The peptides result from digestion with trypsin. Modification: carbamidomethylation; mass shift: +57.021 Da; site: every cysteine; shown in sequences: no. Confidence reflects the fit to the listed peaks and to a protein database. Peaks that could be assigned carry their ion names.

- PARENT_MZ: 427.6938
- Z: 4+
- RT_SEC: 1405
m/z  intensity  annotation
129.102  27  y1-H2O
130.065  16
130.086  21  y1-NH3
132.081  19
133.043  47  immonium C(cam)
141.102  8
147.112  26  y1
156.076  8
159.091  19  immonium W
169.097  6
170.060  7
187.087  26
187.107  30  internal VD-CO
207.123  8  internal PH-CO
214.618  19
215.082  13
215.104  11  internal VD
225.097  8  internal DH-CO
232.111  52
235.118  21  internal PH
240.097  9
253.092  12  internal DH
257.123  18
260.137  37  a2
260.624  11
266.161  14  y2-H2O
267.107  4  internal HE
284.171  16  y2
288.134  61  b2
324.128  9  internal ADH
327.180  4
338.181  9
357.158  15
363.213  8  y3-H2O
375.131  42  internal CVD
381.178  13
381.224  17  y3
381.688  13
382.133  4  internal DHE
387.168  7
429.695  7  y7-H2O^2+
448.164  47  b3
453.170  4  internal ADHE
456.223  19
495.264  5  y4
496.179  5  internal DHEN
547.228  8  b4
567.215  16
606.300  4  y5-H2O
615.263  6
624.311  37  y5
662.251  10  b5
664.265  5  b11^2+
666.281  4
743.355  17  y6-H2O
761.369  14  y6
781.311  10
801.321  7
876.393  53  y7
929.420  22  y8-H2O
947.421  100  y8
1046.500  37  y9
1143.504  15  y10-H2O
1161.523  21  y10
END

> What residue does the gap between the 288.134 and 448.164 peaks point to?
The match is cysteine (C) with carbamidomethylation: gap 160.030, residue mass 160.031.

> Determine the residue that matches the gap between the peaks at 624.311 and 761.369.
The gap is 137.058, which matches histidine (H), residue mass 137.059.

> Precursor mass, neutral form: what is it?
The neutral mass is 1706.746 Da, from (m/z − 1.00728) × 4.

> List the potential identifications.
TWCVDVADHENPHK
Confidence in the match: 0.99
Alternative assignments: n/a

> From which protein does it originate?
BRO domain-containing protein 1 (SMACR_01835, A0A8S9A5V3), residues 439 to 452.

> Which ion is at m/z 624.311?
Ion: y5. m/z: 624.311. Corresponds to the last 5 residues (ENPHK), charge 1+.

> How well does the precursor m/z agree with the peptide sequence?
The calculated m/z comes out at 427.6941, for an error of -0.6 ppm.

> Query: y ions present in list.
y1, y2, y3, y4, y5, y6, y7, y8, y9 and y10.